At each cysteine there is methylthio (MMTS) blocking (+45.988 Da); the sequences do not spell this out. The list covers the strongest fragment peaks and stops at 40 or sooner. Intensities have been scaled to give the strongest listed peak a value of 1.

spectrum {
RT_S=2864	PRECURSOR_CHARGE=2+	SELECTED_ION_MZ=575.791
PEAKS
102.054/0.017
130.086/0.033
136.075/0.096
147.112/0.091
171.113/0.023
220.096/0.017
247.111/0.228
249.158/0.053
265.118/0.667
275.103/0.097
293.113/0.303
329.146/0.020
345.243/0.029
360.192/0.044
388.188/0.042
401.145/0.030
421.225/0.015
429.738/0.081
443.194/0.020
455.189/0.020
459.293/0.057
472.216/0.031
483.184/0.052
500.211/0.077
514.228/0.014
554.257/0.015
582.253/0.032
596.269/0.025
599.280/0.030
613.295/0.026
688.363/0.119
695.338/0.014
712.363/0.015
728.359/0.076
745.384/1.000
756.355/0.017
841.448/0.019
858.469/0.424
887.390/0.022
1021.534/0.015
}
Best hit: EYIGNDNVVK (very strong)
Modified residues: none
Calculated monoisotopic mass: 1149.5666 Da
Intensity explained: 81%
Cleavages seen: 6 of 9
Source protein: F-BAR domain-containing protein (HPBE_LOCUS9834, A0A3P7ZEG5)
Protein positions: 1546-1555
Species: Heligmosomoides polygyrus
Order taken from the database: N5-D6, N7-V9
Peak labels: a1 = 102.054, y1-17 = 130.086, immonium Y = 136.075, y1 = 147.112, IG internal = 171.113, a2 = 265.118, b2-18 = 275.103, b2 = 293.113, DNV internal = 329.146, b3-18 = 388.188, GNDN internal = 401.145, y8-17^2 = 421.225, y8^2 = 429.738, y4 = 459.293, y6 = 688.363, y7-17 = 728.359, y7 = 745.384, y8-17 = 841.448, y8 = 858.469, b8-18 = 887.390, y9 = 1021.534

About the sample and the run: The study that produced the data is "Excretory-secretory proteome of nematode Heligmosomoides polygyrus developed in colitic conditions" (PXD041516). Sample source (organism): Heligmosomoides polygyrus bakeri. Peptides were produced with trypsin as the protease. What were the spectra measured on? LTQ Orbitrap Elite.